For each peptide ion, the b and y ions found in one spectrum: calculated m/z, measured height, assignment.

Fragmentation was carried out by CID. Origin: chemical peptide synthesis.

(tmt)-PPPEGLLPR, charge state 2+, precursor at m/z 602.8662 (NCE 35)
175.119 3 y1
272.172 14 y2
327.223 3 b1
342.706 7 y6²⁺
385.256 5 y3
424.276 3 b2
439.758 6 y8²⁺
498.340 3 y4
521.328 2 b3
555.361 100 y5
650.371 70 b4
684.404 2 y6
707.393 18 b5
781.457 19 y7
820.477 36 b6
878.509 93 y8
933.561 62 b7
1030.613 12 b8

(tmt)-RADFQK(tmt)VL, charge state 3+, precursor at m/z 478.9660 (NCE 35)
193.639 7 b1²⁺
229.158 2 b2²⁺
231.170 3 y2
286.671 100 b3²⁺
294.718 1 y3²⁺
360.206 3 b4²⁺
386.271 4 b1
424.235 9 b5²⁺
457.308 6 b2
525.313 2 y7²⁺
572.335 4 b3
588.428 12 y3
602.864 14 b6²⁺
652.398 3 b7²⁺
716.487 4 y4
719.404 1 b4
847.462 1 b5
863.555 31 y5

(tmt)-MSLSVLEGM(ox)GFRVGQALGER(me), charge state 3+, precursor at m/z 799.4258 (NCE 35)
344.193 6 y6²⁺
361.211 13 b1
372.704 1 y7²⁺
375.199 3 y3
448.243 10 b2
488.283 5 y4
500.288 5 y9²⁺
559.320 8 y5
561.327 13 b3
573.823 14 y10²⁺
602.333 9 y11²⁺
648.359 14 b4
675.851 7 y12²⁺
687.378 8 y6
704.362 78 y13²⁺
744.400 33 y7
747.427 35 b5
768.883 34 y14²⁺
777.404 35 b12²⁺
825.425 9 y15²⁺
826.939 8 b13²⁺
843.468 26 y8
855.449 8 b14²⁺
860.511 29 b6
874.959 5 y16²⁺
918.475 17 y17²⁺
919.479 20 b15²⁺
954.997 15 b16²⁺
975.017 10 y18²⁺
989.554 69 b7
999.569 8 y9
1011.539 24 b17²⁺
1018.533 40 y19²⁺
1040.050 10 b18²⁺
1046.575 13 b8
1104.571 100 b19²⁺
1193.611 4 b9
1203.659 6 y11
1250.632 2 b10
1350.695 2 y12
1397.701 2 b11

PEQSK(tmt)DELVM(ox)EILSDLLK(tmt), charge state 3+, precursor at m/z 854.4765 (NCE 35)
355.161 6 b3
359.239 3 y4²⁺
376.276 82 y1
400.229 1 b5²⁺
442.193 2 b4
457.743 4 b6²⁺
459.297 2 y6²⁺
489.360 89 y2
522.264 5 b7²⁺
578.806 5 b8²⁺
580.360 2 y8²⁺
602.444 42 y3
628.340 14 b9²⁺
653.878 3 y9²⁺
701.858 12 b10²⁺
703.412 4 y10²⁺
717.471 51 y4
766.379 55 b11²⁺
799.451 10 b5
804.503 99 y5
822.921 69 b12²⁺
824.476 20 y12²⁺
879.463 57 b13²⁺
881.989 1 y13²⁺
914.478 21 b6
917.587 62 y6
922.979 33 b14²⁺
980.493 74 b15²⁺
1030.671 13 y7
1037.035 100 b16²⁺
1043.521 10 b7
1060.618 2 y14²⁺
1093.577 94 b17²⁺
1156.605 9 b8
1159.714 10 y8
1168.163 3 y16²⁺
1255.673 13 b9
1306.749 10 y9
1402.708 3 b10
1405.817 3 y10
1518.901 1 y11
1531.751 2 b11

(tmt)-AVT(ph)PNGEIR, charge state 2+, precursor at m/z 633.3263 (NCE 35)
288.203 15 y2
301.207 2 b1
400.276 3 b2
417.246 1 y3
474.267 12 y4
483.226 100 y8²⁺
581.290 5 b3
685.363 69 y6
792.385 2 b5
849.407 2 b6
978.450 8 b7
1091.534 2 b8

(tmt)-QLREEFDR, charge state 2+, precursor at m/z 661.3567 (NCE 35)
290.146 1 y2
358.229 3 b1
437.214 12 y3
443.253 1 b5²⁺
471.313 2 b2
566.257 10 y4
574.301 30 b7²⁺
627.414 5 b3
695.299 3 y5
756.457 9 b4
885.499 17 b5
1032.568 2 b6
1147.594 100 b7

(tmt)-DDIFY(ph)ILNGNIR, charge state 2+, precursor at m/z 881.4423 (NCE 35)
288.203 4 y2
343.701 7 y6²⁺
345.197 32 b1
400.243 3 y7²⁺
402.246 3 y3
459.267 48 y4
460.224 100 b2
573.310 53 y5
595.292 2 y9²⁺
686.394 30 y6
709.347 9 y11²⁺
720.377 30 b4
799.478 32 y7
963.406 44 b5
1042.508 17 y8
1076.490 47 b6
1189.574 73 y9
1302.661 58 y10
1303.617 62 b8
1360.639 7 b9
1417.688 25 y11
1474.682 7 b10
1587.766 12 b11

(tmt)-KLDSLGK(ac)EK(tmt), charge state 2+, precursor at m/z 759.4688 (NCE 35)
358.265 3 b1
376.276 48 y1
422.260 2 b6²⁺
466.784 2 y6²⁺
471.349 11 b2
505.318 17 y2
507.313 4 b7²⁺
580.840 4 y8²⁺
586.376 100 b3
673.408 23 b4
675.424 24 y3
732.445 49 y4
786.492 14 b5
843.514 8 b6
845.529 12 y5
932.561 99 y6
1013.619 14 b7
1047.588 15 y7
1142.662 30 b8
1160.672 11 y8

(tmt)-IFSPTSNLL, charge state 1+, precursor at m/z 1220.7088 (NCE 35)
343.254 2 b1
490.323 22 b2
547.309 2 y5
577.355 43 b3
644.361 26 y6
674.407 1 b4
731.393 11 y7
775.455 14 b5
862.487 15 b6
878.462 7 y8
976.530 75 b7
1089.614 100 b8

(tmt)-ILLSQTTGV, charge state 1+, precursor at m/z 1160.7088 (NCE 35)
343.254 30 b1
456.338 86 b2
569.422 100 b3
592.294 2 y6
656.454 61 b4
784.513 73 b5
818.462 9 y8
885.561 68 b6
986.608 41 b7
1043.630 18 b8

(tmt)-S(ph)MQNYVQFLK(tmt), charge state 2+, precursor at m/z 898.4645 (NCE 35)
376.276 88 y1
397.169 20 b1
489.360 46 y2
513.813 2 y6²⁺
528.209 3 b2
634.864 1 y8²⁺
636.428 68 y3
656.268 27 b3
700.384 3 y9²⁺
764.487 100 y4
770.311 58 b4
863.555 69 y5
933.374 34 b5
1026.619 46 y6
1032.442 48 b6
1140.661 52 y7
1160.501 32 b7
1268.720 34 y8
1307.569 18 b8
1399.760 51 y9
1420.653 43 b9

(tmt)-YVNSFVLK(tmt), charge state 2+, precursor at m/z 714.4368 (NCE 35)
376.276 73 y1
393.234 85 b1
489.360 84 y2
492.302 55 b2
588.428 50 y3
606.345 39 b3
693.377 41 b4
735.497 42 y4
822.529 93 y5
840.445 55 b5
936.572 100 y6
939.514 86 b6
1035.640 98 y7
1052.598 68 b7

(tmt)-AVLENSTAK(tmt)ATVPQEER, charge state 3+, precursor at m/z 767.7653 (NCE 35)
301.207 18 b1
304.162 31 y2
400.276 24 b2
433.204 2 y3
513.360 19 b3
561.263 1 y4
642.402 32 b4
643.867 23 y9²⁺
658.315 78 y5
679.385 19 y10²⁺
686.914 67 b9²⁺
722.432 48 b10²⁺
729.909 13 y11²⁺
756.445 12 b5
757.384 14 y6
772.956 60 b11²⁺
822.490 100 b12²⁺
830.447 42 y13²⁺
843.477 7 b6
858.432 24 y7
871.017 2 b13²⁺
894.968 22 y14²⁺
929.469 29 y8
935.046 14 b14²⁺
944.525 8 b7
951.510 42 y15²⁺
999.567 54 b15²⁺
1001.044 43 y16²⁺
1015.562 9 b8
1064.089 29 b16²⁺
1286.727 4 y9
1357.764 3 y10
1372.820 2 b9
1443.857 1 b10
1458.811 1 y11
1544.905 1 b11
1545.843 2 y12
1643.973 6 b12